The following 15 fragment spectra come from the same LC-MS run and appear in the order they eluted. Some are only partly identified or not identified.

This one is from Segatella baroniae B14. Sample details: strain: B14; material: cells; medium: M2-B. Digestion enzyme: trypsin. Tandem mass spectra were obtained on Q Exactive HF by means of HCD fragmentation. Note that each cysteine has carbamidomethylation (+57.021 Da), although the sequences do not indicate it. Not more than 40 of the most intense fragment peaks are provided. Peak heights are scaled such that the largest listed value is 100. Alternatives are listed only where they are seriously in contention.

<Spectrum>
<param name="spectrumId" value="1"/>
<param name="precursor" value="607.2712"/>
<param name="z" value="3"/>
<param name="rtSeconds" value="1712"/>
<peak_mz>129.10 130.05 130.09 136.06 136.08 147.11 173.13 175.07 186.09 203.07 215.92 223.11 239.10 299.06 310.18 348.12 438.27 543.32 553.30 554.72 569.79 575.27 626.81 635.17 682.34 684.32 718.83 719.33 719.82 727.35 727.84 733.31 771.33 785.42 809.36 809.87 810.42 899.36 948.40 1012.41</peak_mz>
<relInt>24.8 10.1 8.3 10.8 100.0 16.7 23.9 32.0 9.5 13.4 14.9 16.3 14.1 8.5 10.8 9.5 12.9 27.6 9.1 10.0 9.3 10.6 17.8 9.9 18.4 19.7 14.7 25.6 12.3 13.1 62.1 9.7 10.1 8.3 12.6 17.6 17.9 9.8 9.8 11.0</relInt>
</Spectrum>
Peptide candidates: {"DSYSDNN[Deamidated]NVKEDKYK": "possible", "DSYSDNNN[Deamidated]VKEDKYK": "possible", "DSYSDN[Deamidated]NNVKEDKYK": "unlikely"}
Assignments for the leading candidate:
ion	m/z
imm. Y	136.08
y12^2	727.84
a2	175.07
y12-NH3^2	719.33
y1-H2O	129.10
y11^2	684.32
y5	682.34
y6	810.42
y10^2	626.81
y1	147.11
y12-H2O^2	718.83
b2	203.07
y3	438.27
y13^2	809.36
y2	310.18
b3-H2O	348.12
y9^2	569.79
y4	553.30
y1-NH3	130.09

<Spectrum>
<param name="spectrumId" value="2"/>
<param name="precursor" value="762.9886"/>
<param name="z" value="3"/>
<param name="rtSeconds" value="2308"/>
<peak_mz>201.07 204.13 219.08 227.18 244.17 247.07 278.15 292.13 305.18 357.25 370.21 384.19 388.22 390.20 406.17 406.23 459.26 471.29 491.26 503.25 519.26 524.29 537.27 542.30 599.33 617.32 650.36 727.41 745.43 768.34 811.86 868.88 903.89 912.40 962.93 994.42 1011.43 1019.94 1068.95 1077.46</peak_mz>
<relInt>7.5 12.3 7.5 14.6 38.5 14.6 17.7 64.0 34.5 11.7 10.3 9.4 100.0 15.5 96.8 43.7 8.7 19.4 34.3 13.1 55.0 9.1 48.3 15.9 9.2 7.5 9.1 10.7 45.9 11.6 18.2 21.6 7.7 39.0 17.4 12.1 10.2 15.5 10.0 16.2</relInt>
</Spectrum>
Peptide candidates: {"MDNTSNSEQQRPEMTEEMK selected as M+2": "confident"}
Assignments:
ion	m/z
y15^2	912.40
y14^2	868.88
y13^2	811.86
y2	278.15
y16^2	962.93
y18^2	1077.46
y17^2	1019.94
b2	247.07
y8	994.42
y17-NH3^2	1011.43
y18-NH3^2	1068.95
y15-NH3^2	903.89
a2	219.08

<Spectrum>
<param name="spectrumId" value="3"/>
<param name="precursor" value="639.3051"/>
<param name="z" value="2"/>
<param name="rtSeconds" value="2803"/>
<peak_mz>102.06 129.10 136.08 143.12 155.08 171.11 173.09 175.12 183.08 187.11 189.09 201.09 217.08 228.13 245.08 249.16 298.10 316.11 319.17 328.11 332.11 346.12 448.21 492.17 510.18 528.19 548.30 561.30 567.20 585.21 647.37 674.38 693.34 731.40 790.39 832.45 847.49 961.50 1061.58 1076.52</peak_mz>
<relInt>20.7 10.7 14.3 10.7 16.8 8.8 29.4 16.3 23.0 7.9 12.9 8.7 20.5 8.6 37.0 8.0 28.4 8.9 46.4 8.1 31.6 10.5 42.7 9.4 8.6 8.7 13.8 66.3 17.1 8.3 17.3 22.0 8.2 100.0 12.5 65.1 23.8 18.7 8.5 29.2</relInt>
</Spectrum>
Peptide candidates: {"EADETGLLEGSR selected as M+1": "confident"}
Assignments:
ion	m/z
y7	731.40
y5	561.30
y8	832.45
y3	319.17
y4	448.21
int(DE)	245.08
a2	173.09
y10	1076.52
b3-H2O	298.10
b2-H2O	183.08
y6	674.38
a1	102.06
int(DE-CO)	217.08
y9	961.50
y1	175.12
int(GL-CO)	143.12
int(DET)	346.12
b3	316.11
int(GL)	171.11
b2	201.09
b5-H2O	528.19
b6-H2O	585.21
int(DET-H2O)	328.11

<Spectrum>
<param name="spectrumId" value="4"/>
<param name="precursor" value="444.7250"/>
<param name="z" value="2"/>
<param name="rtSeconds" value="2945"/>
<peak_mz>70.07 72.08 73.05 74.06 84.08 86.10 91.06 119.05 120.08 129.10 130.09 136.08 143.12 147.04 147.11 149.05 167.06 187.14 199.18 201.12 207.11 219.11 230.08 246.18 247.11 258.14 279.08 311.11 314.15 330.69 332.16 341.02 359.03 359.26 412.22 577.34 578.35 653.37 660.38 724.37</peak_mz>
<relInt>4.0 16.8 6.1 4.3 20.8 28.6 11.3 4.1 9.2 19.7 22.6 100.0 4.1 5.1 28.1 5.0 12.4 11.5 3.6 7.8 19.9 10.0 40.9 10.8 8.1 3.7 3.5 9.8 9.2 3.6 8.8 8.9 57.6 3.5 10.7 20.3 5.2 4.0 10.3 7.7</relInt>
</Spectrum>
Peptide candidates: {"YM[Oxidation]MSLVK selected as M+1": "confident"}
Assignments:
ion	m/z
imm. Y	136.08
imm. L/I	86.10
y1	147.11
y1-NH3	130.09
imm. K-NH3	84.08
y5	577.34
y1-H2O	129.10
imm. V	72.08
y2	246.18
precursor-CH4SO^2	412.22
y6-CH4SO	660.38
b2	311.11
int(MSL-H2O)	314.15
int(MSL)	332.16
b2-CH4SO	247.11
int(SL)	201.12
y6	724.37
int(M[Oxidation]M)	279.08
y3	359.26

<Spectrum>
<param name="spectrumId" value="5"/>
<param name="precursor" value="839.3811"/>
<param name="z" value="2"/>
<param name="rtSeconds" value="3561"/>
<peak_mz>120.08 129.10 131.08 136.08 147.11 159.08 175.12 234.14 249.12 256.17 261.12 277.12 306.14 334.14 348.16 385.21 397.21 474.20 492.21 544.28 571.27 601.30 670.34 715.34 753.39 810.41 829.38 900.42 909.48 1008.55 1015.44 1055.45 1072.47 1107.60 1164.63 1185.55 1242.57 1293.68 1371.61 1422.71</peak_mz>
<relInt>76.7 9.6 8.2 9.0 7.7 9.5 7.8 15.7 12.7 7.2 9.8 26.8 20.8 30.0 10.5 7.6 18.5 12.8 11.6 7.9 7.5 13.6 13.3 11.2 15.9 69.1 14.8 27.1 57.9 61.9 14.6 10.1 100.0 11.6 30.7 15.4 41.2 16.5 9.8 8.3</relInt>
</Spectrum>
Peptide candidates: {"SAFEGIGDANNGFYSK selected as M+1": "confident"}
Assignments:
ion	m/z
y10	1072.47
imm. F	120.08
y12	1242.57
int(FEG)	334.14
y8	900.42
int(FE)	277.12
b3	306.14
y3	397.21
y2	234.14
y11	1185.55
y7	829.38
y9	1015.44
y5	601.30
b5-H2O	474.20
int(FE-CO)	249.12
b5	492.21
y6	715.34
y10-NH3	1055.45
y13	1371.61
y1-H2O	129.10
b2	159.08
imm. Y	136.08
a2	131.08
y4	544.28
y1	147.11

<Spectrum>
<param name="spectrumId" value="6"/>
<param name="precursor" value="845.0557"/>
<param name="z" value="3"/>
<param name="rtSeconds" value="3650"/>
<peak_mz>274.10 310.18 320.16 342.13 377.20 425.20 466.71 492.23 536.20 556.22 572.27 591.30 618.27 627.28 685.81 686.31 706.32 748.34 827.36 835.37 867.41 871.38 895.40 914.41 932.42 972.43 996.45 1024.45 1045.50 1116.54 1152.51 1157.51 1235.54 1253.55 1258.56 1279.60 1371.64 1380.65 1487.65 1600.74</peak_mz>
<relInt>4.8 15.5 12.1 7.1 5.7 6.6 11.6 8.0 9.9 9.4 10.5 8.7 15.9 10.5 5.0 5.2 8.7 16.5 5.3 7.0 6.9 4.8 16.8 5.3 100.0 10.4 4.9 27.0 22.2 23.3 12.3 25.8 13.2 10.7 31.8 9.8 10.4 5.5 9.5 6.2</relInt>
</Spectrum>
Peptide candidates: {"REFGSGNFEQTYALPEDVDTEK selected as M+1": "confident"}
Assignments:
ion	m/z
y8	932.42
b9	1024.45
y10	1116.54
y9	1045.50
b8	895.40
b7	748.34
b11-H2O^2	618.27
b11-H2O	1235.54
b10	1152.51
y8^2	466.71
b11	1253.55
b11^2	627.28
y11	1279.60
b13	1487.65
int(PEDVD)	556.22
y5	591.30
y6	706.32
y4	492.23
int(PED)	342.13
y7	835.37
a8	867.41
b14	1600.74
y3	377.20
y12	1380.65
y8-H2O	914.41
a9	996.45

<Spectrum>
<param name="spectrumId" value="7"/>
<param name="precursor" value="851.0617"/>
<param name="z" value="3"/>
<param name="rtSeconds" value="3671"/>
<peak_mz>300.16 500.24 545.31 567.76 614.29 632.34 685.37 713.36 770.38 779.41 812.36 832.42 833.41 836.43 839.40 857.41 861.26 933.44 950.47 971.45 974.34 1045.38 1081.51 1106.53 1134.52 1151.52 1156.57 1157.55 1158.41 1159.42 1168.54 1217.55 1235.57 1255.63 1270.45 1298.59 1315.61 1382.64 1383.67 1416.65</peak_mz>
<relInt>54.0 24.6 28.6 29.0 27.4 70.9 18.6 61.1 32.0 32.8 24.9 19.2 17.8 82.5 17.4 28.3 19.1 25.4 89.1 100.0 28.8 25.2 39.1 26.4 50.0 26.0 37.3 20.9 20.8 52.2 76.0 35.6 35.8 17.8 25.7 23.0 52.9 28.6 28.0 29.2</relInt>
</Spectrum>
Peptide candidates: {"VREDGGVGSNYTFSMNGFSGNQVK selected as M+1": "confident"}
Assignments:
ion	m/z
b10	971.45
y9	950.47
y8	836.43
y11	1168.54
y6	632.34
b7	713.36
y12	1315.61
b11	1134.52
y10	1081.51
b12	1235.57
b12-H2O	1217.55
y7	779.41
b8	770.38
y13	1416.65
b11^2	567.76
b13	1382.64
b9	857.41
b6	614.29
a11	1106.53
y11-NH3	1151.52
y9-NH3	933.44
b4	500.24
y12-NH3	1298.59
b9-H2O	839.40

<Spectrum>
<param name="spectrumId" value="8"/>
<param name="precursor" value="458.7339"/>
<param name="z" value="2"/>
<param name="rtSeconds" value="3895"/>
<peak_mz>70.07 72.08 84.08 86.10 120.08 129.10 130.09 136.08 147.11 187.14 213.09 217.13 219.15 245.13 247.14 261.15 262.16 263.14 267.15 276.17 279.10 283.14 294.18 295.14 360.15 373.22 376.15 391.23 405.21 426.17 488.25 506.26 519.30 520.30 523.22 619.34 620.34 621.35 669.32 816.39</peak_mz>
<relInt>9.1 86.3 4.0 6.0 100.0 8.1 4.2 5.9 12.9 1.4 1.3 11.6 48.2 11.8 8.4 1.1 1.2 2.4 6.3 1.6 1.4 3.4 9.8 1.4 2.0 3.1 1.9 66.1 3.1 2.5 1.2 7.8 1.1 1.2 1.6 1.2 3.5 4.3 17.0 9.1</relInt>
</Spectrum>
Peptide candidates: {"VFYDPFK selected as M+1": "confident"}
Assignments:
ion	m/z
imm. F	120.08
imm. V	72.08
y3	391.23
a2	219.15
y5	669.32
y1	147.11
int(PF)	245.13
int(PF-CO)	217.13
y2	294.18
imm. P	70.07
y6	816.39
b2	247.14
y1-H2O	129.10
y4	506.26
imm. Y	136.08
y1-NH3	130.09
imm. K-NH3	84.08
y3-H2O	373.22
int(FYD)	426.17
int(DPF)	360.15
int(YDP)	376.15
y2-H2O	276.17
int(FYDP)	523.22
int(YD)	279.10
int(DP)	213.09
y4-H2O	488.25

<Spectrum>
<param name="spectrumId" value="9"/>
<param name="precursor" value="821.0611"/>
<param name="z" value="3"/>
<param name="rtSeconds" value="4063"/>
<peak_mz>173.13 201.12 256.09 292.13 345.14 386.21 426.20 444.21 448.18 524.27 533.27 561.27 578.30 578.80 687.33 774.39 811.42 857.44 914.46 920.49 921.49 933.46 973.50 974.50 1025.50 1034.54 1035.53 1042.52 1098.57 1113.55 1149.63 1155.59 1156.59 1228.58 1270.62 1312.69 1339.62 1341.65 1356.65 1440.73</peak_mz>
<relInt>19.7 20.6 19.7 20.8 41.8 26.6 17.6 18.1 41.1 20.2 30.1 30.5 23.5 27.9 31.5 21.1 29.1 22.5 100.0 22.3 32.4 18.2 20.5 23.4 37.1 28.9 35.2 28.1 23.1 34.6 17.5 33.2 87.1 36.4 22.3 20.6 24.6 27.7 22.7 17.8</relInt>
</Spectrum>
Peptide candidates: {"GSEAVYQQQIQDAQGGLYDYVK selected as M+1": "probable"}
Assignments:
ion	m/z
y8	914.46
b4	345.14
y9-NH3	1025.50
y11	1228.58
y10	1113.55
y5	687.33
y9	1042.52
y12-NH3	1339.62
y12	1356.65
y7	857.44
y4	524.27
b3-H2O	256.09
b5	444.21
b5-H2O	426.20

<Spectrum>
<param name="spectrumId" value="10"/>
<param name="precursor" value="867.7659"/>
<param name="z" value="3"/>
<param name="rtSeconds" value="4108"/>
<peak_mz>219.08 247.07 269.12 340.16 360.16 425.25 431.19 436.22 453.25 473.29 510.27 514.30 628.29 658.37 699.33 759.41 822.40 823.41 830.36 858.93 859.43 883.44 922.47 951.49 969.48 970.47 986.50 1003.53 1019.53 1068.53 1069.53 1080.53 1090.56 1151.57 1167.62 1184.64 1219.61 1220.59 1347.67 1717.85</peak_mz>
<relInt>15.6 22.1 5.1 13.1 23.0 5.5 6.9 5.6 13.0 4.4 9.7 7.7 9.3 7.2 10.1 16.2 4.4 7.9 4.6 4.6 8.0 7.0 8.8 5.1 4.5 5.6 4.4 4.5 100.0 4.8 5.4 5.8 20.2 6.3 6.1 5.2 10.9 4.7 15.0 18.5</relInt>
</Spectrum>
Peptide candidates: {"DMLAPGNALPSSVGAEAPYTNAGQLR selected as M+1": "confident"}
Assignments:
ion	m/z
y9	1019.53
b3	360.16
b2	247.07
y10	1090.56
y17	1717.85
y7	759.41
a2	219.08
y13	1347.67
int(APGN)	340.16
int(PGNAL)	453.25
y11	1219.61
y9^2	510.27
y8	922.47
y17^2	859.43
y6	658.37
b9	883.44
b4	431.19
y19^2	951.49
int(PGN)	269.12
y4	473.29

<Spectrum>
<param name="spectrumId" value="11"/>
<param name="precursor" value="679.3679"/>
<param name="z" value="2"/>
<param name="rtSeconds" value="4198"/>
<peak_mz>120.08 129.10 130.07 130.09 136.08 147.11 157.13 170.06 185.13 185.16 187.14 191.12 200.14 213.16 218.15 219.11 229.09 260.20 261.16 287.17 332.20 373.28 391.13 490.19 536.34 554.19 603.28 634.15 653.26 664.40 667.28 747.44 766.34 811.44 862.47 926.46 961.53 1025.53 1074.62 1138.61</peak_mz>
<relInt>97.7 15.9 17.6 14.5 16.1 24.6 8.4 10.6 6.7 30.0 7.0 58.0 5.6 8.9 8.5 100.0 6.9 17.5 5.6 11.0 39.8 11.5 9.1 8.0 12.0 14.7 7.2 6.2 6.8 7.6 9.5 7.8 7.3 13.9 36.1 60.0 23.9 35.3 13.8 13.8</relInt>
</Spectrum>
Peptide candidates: {"FALVDM[Oxidation]QYILK selected as M+1": "confident"}
Assignments:
ion	m/z
b2	219.11
imm. F	120.08
y7	926.46
a2	191.12
b3	332.20
y7-CH4SO	862.47
y8	1025.53
int(LV-CO)	185.16
y1	147.11
y8-CH4SO	961.53
y2	260.20
imm. Y	136.08
y1-H2O	129.10
int(DM[Oxidation]QY)	554.19
y1-NH3	130.09
y6	811.44
y9	1138.61
y9-CH4SO	1074.62
y4	536.34
y3	373.28
int(DM[Oxidation]Q)	391.13
int(LV)	213.16
int(AL-CO)	157.13
int(VDM[Oxidation]Q)	490.19
y6-CH4SO	747.44
y5	664.40
int(AL)	185.13

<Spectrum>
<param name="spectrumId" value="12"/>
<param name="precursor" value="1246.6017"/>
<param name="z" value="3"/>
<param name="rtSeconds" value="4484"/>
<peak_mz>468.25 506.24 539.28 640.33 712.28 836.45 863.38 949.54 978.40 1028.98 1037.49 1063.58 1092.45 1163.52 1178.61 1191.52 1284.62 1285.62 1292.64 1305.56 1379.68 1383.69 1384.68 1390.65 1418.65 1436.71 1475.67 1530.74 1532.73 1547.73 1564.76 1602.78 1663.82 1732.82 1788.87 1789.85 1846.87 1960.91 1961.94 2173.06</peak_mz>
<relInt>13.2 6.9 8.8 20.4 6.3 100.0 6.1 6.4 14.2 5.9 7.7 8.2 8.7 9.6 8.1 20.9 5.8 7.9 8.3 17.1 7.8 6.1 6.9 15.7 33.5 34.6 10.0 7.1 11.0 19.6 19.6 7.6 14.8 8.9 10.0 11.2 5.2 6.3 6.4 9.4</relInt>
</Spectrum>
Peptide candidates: {"FRSDGNWDNVNIGGSLNNLVQGSNDNIPVTAGTYK selected as M+1": "confident"}
Assignments:
ion	m/z
y8	836.45
y14	1436.71
b12	1418.65
b10	1191.52
y6	640.33
y15-NH3	1547.73
y15	1564.76
b11	1305.56
a12	1390.65
y16	1663.82
b8	978.40
y4	468.25
b13	1475.67
a10	1163.52
b20	2173.06
b16	1732.82
y5	539.28
b9	1092.45
y12	1292.64
y10	1063.58
y11	1178.61
y13	1379.68
b19^2	1037.49
y29^2	1530.74
b4	506.24
y9	949.54
b18	1960.91
b7	863.38
b19-NH3^2	1028.98

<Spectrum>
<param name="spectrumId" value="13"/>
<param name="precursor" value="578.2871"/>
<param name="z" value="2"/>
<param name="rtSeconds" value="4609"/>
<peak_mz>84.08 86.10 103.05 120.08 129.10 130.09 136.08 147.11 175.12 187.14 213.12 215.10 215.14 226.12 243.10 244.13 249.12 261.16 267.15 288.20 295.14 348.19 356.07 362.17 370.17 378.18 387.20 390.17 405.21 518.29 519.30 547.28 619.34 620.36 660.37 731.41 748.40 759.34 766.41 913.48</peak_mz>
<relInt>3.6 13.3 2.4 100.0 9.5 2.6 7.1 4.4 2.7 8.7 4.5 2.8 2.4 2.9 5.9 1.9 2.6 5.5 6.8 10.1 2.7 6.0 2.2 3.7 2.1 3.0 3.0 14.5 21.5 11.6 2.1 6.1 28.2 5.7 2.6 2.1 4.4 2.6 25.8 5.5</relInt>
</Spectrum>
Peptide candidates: {"[Formyl]-DVFFTIGSNK": "probable"}
Assignments:
ion	m/z
imm. F	120.08
y6	619.34
y7	766.41
y4	405.21
b3	390.17
imm. L/I	86.10
y5	518.29
y1-H2O	129.10
int(TI-CO)	187.14
int(FF-CO)	267.15
y3	348.19
b2	243.10
y8	913.48
y2	261.16
y1	147.11
y7-H2O	748.40
a3	362.17
imm. K-NH3	84.08
y4-H2O	387.20
a2	215.10
int(FF)	295.14
y1-NH3	130.09
int(FT)	249.12
int(TI)	215.14
y2-NH3	244.13

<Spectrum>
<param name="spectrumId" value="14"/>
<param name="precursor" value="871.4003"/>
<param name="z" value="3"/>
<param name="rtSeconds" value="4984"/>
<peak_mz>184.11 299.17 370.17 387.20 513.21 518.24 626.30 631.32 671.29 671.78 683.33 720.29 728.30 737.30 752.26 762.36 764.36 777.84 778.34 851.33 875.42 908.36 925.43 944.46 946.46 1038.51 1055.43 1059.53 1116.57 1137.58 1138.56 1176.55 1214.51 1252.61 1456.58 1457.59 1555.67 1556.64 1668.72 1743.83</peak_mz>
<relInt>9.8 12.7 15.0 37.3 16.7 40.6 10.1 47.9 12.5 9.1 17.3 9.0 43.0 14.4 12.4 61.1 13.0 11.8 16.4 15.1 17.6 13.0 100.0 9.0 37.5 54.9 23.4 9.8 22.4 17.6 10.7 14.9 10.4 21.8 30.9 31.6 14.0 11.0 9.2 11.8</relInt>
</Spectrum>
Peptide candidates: {"QMAGEDHVGFTNADVLYMLMPDR selected as M+2": "probable"}
Assignments:
ion	m/z
y7	925.43
y6	762.36
y8	1038.51
y5	631.32
b14-H2O^2	728.30
y4	518.24
y3	387.20
b14-NH3 isotope	1457.59
b14-NH3	1456.58
b10-NH3	1055.43
y10	1252.61
y9	1137.58
b15-H2O^2 isotope	778.34
b8-NH3	851.33
y3-NH3	370.17
b14^2	737.30
b9-NH3	908.36
b7-NH3	752.26
b15-H2O^2	777.84
b16-NH3	1668.72

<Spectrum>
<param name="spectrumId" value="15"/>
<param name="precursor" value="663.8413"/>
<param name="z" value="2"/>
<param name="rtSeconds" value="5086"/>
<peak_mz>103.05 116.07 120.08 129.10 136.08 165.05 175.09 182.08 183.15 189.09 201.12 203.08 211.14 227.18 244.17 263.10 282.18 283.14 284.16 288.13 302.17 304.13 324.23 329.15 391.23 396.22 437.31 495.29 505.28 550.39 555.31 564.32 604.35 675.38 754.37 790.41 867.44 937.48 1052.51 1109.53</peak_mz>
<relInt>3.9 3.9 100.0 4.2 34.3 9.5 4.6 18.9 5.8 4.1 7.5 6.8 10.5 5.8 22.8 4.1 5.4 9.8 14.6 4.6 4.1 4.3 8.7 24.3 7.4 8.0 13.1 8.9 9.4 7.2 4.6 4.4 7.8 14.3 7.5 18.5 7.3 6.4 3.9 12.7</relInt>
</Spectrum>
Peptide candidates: {"MATPLANVSIFY": "likely"}
Assignments:
ion	m/z
imm. F	120.08
imm. Y	136.08
y2	329.15
y1	182.08
int(PL)	211.14
int(PLANV)	495.29
int(PLAN)	396.22
int(SI)	201.12
b9-H2O	867.44
b2	203.08
int(PL-CO)	183.15
int(PLA)	282.18
a2	175.09
b3	304.13